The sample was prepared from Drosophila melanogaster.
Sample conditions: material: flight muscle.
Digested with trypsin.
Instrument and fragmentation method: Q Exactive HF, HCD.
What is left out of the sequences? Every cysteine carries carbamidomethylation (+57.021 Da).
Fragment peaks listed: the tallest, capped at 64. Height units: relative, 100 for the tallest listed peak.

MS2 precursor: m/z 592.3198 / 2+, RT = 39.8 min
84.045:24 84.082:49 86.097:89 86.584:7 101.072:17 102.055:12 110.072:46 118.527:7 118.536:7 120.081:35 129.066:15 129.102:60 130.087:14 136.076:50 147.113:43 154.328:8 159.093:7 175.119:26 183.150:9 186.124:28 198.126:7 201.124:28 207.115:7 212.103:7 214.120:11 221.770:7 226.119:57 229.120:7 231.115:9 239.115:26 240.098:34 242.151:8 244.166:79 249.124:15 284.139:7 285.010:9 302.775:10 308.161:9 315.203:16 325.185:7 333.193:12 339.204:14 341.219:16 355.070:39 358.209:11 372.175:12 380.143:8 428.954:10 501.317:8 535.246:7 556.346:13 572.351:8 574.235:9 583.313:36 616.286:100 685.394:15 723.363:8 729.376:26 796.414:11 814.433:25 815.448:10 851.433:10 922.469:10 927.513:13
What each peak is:
| m/z | ion |
|---|---|
| 147.11 | y1 |
| 244.17 | y2 |
| 315.20 | y3 |
| 556.35 | y5 |
| 685.39 | y6 |
| 814.43 | y7 |
| 927.51 | y8 |
| 129.10 | y1-H2O |
| 130.09 | y1-NH3 |
| 796.41 | y7-H2O |
| 239.12 | b2-H2O |
| 240.10 | b2-NH3 |
| 723.36 | b6-H2O |
| 851.43 | b7-H2O |
| 922.47 | b8-H2O |
| 101.07 | a1 |
| 583.31 | precursor-H2O++ |
| 372.18 | internal-IEE |
| 84.05 | imm(E-H2O) |
| 84.08 | imm(K-NH3) |
| 86.10 | imm(L/I) |
| 102.06 | imm(E) |
Peptide: QQIEELQAPK (firm)
PTMs: none | Molecular formula: C51H86N14O18 | Theoretical neutral mass: 1182.6245 Da | Precursor error: +0.5 ppm | Explained intensity: 46% | Backbone bonds with an ion: 7 of 9 | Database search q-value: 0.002 | Source protein: Muscle-specific protein 300 kDa (Msp300, M9MRD1) | Protein positions: 6941-6950 | Organism: Drosophila melanogaster